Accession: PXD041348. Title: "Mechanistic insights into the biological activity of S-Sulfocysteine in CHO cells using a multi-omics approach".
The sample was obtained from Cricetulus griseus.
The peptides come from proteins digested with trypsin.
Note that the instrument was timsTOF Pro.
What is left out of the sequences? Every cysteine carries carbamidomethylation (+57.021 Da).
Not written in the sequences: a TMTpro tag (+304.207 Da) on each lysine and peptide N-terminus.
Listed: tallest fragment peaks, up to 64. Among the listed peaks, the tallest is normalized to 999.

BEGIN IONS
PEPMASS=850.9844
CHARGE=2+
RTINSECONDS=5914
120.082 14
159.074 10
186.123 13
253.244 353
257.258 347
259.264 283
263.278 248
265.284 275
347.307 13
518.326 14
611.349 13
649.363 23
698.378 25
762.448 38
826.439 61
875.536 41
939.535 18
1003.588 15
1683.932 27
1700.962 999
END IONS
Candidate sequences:
  NVMLIQSCK - 90%
Mods: only the fixed ones; Calculated monoisotopic mass: 1699.9610 Da; Error: -4.0 ppm; Explained intensity: 44%; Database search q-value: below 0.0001
Peak assignments:
| m/z | ion |
|---|---|
| 611.349 | y_2 |
| 698.378 | y_3 |
| 826.439 | y_4 |
| 939.535 | y_5 |
| 518.326 | b_2 |
| 649.363 | b_3 |
| 762.448 | b_4 |
| 875.536 | b_5 |
| 1003.588 | b_6 |
| 1700.962 | p |